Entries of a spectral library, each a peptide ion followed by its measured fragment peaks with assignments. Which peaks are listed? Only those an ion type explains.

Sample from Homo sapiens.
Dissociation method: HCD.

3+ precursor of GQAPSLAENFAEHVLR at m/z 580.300
"120.081","267" [imm. F]
"157.097","77" [int(PS-CO)]
"167.081","78" [int(PS-H2O)]
"169.061","370" [b2-NH3]
"175.119","185" [y1]
"185.092","212" [int(PS)]
"185.128","109" [int(LA)]
"186.087","1000" [b2]
"201.087","80" [int(AE)]
"201.123","68" [int(SL)]
"257.124","243" [b3]
"280.165","140" [int(PSL-H2O)]
"288.203","166" [y2]
"298.176","142" [int(PSL)]
"369.214","113" [int(APSL)]
"387.271","87" [y3]
"494.924","214" [y13^3+]
"498.255","75" [int(PSLAE)]
"524.330","271" [y4]
"593.305","236" [y10^2+]
"649.847","124" [y11^2+]
"650.343","124" [y11^2+ isotope]
"653.375","187" [y5]
"693.360","175" [y12^2+]
"724.410","330" [y6]
"741.888","361" [y13^2+]
"742.390","380" [y13^2+ isotope]
"777.403","147" [y14^2+]
"871.474","236" [y7]
"985.518","311" [y8]
"1114.567","338" [y9]
"1185.594","344" [y10]
"1298.687","74" [y11]
"1385.732","119" [y12]
How sure: 0.99

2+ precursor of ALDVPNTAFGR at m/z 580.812
"120.082","26" [imm. F]
"157.134","260" [a2]
"169.135","52" [int(VP-CO)]
"175.120","54" [y1]
"185.130","227" [b2]
"187.109","232" [int(DV-CO)]
"197.129","28" [int(VP)]
"215.104","244" [int(DV)]
"229.120","36" [int(LD)]
"300.157","628" [b3]
"371.232","92" [a4]
"372.695","25" [y7-H2O^2+]
"381.700","129" [y7^2+]
"399.227","29" [b4]
"533.290","43" [y5-H2O]
"551.297","31" [y5]
"665.341","54" [y6]
"745.368","42" [y7-NH3]
"762.393","1000" [y7]
"861.465","72" [y8]
"976.489","196" [y9]
How sure: 0.99

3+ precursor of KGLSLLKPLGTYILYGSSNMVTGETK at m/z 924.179
"129.103","219" [y1-H2O]
"136.076","143" [imm. Y]
"147.113","53" [y1]
"183.150","82" [int(PL-CO)]
"211.145","49" [int(PL)]
"248.161","122" [y2]
"249.161","104" [int(YI-CO)]
"277.156","58" [int(YI)]
"299.209","49" [b3]
"369.214","44" [b4-NH3]
"386.241","56" [b4]
"434.226","138" [y4]
"499.326","108" [b5]
"532.281","56" [int(PLGTY)]
"535.275","341" [y5]
"554.861","50" [b11^2+]
"612.410","368" [b6]
"627.386","188" [b12-H2O^2+]
"634.339","132" [y6]
"636.391","281" [b12^2+]
"637.293","69" [y12^2+]
"645.361","55" [int(PLGTYI)]
"683.928","171" [b13-H2O^2+]
"692.934","518" [b13^2+]
"740.501","250" [b7]
"740.970","46" [b14-NH3^2+]
"749.476","307" [b14^2+]
"765.377","90" [y7]
"831.010","70" [b15^2+]
"831.508","83" [b15^2+ isotope]
"879.427","102" [y8]
"950.642","59" [b9]
"966.461","187" [y9]
"1053.492","277" [y10]
"1092.500","47" [y11-H2O]
"1108.715","47" [b11]
"1110.514","1000" [y11]
"1255.556","55" [y12-H2O]
"1271.780","68" [b12]
"1273.577","756" [y12]
"1384.865","107" [b13]
"1386.658","325" [y13]
"1497.947","65" [b14]
"1499.755","48" [y14]
How sure: 0.99